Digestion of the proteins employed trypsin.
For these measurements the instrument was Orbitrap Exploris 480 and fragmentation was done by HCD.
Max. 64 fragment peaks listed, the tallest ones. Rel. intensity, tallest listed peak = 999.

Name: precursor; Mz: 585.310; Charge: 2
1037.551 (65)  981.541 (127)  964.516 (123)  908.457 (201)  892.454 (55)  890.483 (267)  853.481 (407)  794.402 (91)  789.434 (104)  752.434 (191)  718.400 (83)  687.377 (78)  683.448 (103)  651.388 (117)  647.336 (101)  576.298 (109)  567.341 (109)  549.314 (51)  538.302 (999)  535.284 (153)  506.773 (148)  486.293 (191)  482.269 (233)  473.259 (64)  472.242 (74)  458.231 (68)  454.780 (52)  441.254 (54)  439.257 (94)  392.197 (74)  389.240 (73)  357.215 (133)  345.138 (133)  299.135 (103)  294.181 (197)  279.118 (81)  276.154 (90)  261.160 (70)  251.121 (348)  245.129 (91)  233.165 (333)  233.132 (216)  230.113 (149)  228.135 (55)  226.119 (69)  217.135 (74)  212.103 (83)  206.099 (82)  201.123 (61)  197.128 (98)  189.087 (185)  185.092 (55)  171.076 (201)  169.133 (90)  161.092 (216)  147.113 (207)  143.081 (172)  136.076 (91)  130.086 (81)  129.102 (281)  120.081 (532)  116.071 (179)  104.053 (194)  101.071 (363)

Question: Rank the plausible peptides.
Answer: STQTTIPFFK - 0.90

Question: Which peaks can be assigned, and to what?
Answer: imm. Q (101.071) | imm. F (120.081) | y1-H2O (129.102) | y1-NH3 (130.086) | y1 (147.113) | a2 (161.092) | b2-H2O (171.076) | b2 (189.087) | TQ-H2O internal (212.103) | PF-CO internal (217.135) | TQ internal (230.113) | PF internal (245.129) | y2 (294.181) | b3-H2O (299.135) | PFF internal (392.197) | y3 (441.254) | y8-H2O++ (482.269) | y4 (538.302) | y5 (651.388) | y6 (752.434) | y7 (853.481) | y8-NH3 (964.516) | y8 (981.541)

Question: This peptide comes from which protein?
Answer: Phospho-N-acetylmuramoyl-pentapeptide-transferase (mraY, Q8A255, Bacteroides thetaiotaomicron), residues 182 to 191 (not unique: other genes encoding it, 2).